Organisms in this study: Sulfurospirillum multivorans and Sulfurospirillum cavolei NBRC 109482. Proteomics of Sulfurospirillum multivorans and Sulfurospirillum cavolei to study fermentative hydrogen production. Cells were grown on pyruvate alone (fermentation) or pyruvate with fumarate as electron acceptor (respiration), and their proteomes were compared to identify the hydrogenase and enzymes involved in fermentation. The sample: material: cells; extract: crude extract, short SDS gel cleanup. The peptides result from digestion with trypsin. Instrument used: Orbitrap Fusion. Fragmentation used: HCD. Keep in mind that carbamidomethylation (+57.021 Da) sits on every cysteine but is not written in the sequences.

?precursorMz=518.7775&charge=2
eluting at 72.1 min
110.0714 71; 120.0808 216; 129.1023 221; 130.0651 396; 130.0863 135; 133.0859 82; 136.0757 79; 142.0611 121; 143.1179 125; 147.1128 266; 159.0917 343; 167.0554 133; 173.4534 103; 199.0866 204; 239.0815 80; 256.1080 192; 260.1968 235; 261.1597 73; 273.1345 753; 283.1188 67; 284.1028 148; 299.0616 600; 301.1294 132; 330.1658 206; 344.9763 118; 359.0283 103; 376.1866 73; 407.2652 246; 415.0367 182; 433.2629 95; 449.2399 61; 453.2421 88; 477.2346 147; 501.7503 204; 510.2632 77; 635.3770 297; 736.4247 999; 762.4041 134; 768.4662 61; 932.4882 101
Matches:
* NWTDIFLK | confident, 99%
Modified residues: none
Precursor error: +1.5 ppm
Bond coverage: 5 of 7
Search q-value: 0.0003
Taxon: Sulfurospirillum multivorans
Precursor neutral mass: 1035.540 Da
Order taken from the database: N1-W2, D4-I5
Matched peaks:
110.0714 71 (?); 120.0808 216 (imm F); 129.1023 221 (y1-H2O); 130.0651 396 (?); 130.0863 135 (y1-NH3); 133.0859 82 (?); 136.0757 79 (?); 142.0611 121 (?); 143.1179 125 (?); 147.1128 266 (y1); 159.0917 343 (imm W); 167.0554 133 (?); 173.4534 103 (?); 199.0866 204 (?); 239.0815 80 (?); 256.1080 192 (?); 260.1968 235 (y2); 261.1597 73 (internal IF); 273.1345 753 (a2); 283.1188 67 (b2-H2O); 284.1028 148 (b2-NH3); 299.0616 600 (?); 301.1294 132 (b2); 330.1658 206 (internal TDI); 344.9763 118 (?); 359.0283 103 (?); 376.1866 73 (internal DIF); 407.2652 246 (y3); 415.0367 182 (?); 433.2629 95 (?); 449.2399 61 (?); 453.2421 88 (y7-NH3²⁺); 477.2346 147 (internal TDIF); 501.7503 204 (?); 510.2632 77 (parent-NH3²⁺); 635.3770 297 (y5); 736.4247 999 (y6); 762.4041 134 (?); 768.4662 61 (?); 932.4882 101 (?)